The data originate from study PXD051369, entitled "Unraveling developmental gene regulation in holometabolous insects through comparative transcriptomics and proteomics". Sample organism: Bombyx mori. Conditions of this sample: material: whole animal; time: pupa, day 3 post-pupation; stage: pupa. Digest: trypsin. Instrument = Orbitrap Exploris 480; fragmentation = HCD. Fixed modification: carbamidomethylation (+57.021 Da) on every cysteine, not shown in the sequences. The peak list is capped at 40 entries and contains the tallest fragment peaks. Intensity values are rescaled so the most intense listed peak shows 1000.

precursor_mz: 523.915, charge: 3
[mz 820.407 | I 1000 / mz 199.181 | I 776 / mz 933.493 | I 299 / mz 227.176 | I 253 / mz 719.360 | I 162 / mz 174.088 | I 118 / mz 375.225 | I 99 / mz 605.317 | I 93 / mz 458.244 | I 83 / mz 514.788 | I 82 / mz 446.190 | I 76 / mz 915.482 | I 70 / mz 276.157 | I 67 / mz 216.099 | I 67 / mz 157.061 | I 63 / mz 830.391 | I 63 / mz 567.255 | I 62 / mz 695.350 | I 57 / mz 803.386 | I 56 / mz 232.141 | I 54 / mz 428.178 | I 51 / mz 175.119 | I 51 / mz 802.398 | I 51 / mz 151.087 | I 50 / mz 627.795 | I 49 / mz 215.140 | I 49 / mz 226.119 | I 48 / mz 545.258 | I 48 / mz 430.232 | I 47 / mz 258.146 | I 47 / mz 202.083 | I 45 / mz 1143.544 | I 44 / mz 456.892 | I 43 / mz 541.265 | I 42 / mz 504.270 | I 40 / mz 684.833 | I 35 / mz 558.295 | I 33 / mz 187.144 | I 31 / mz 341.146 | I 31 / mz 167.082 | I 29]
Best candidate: NSPQDSFVHQGPEK - very likely, 90%
Calculated mass: 1568.7219 Da; Intensity explained: 14%; Bond coverage: 6 of 13; Source protein: Metal transporter CNNM4 (A0A8R1WHP0); Residues: 264-277; Protein's organism: Bombyx mori; Order taken from the database: N1-S2, P3-Q4, D5-V8, G11-P12, E13-K14
Fragment ions:
174.09: a2
202.08: b2
258.15: y2-H2O
276.16: y2
430.23: y4
456.89: y12+++
541.27: y5-NH3
558.30: y5
627.80: y11-NH3++
684.83: y12++
695.35: y6
1143.54: y10
Another precursor seems to contribute: ILTNTEVEK, 2+, precursor 523.79. Ions: b2 227.18, y3 375.23, y4 504.27, y5 605.32, y6 719.36, y7 820.41, y8 933.49